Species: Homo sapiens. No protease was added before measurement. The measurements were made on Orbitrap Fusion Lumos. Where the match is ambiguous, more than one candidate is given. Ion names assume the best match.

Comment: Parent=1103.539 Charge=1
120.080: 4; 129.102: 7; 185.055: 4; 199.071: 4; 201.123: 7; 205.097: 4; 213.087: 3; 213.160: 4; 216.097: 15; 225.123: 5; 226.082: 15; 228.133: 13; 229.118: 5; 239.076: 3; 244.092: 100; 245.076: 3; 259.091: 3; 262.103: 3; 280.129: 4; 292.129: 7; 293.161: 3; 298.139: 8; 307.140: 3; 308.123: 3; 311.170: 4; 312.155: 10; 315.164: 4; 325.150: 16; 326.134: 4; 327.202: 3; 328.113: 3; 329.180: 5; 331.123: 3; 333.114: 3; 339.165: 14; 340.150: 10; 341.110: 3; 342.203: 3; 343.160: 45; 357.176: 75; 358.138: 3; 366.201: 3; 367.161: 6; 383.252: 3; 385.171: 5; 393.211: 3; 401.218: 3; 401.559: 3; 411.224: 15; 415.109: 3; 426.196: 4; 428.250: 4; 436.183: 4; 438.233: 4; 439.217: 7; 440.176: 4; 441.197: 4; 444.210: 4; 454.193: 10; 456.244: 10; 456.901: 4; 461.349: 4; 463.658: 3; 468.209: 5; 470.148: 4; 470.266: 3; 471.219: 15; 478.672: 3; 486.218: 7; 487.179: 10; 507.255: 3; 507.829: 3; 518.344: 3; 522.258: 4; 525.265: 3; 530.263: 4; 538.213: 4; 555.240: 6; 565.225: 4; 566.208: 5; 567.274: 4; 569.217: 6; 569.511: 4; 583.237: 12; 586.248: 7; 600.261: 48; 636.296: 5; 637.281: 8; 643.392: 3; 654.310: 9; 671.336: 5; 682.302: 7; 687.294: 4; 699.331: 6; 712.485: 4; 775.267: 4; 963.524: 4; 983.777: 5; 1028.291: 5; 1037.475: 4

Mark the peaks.
y1 205.097, y2 292.129, b2 244.092, b3 357.176, b4 471.219, b5 600.261, b6 699.331, b4-NH3 454.193, b5-NH3 583.237, b6-NH3 682.302, a2 216.097, a3 329.180, a6 671.336, NEV-H2O internal 325.150, EVL internal 342.203, NEV internal 343.160, INEV internal 456.244, EINE internal 486.218

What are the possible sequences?
NEINEVLSW
Probability: 99%

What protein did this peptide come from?
MSL complex subunit 3 (MSL3, Q8N5Y2), residues 423 to 431 (shared; other genes: 1).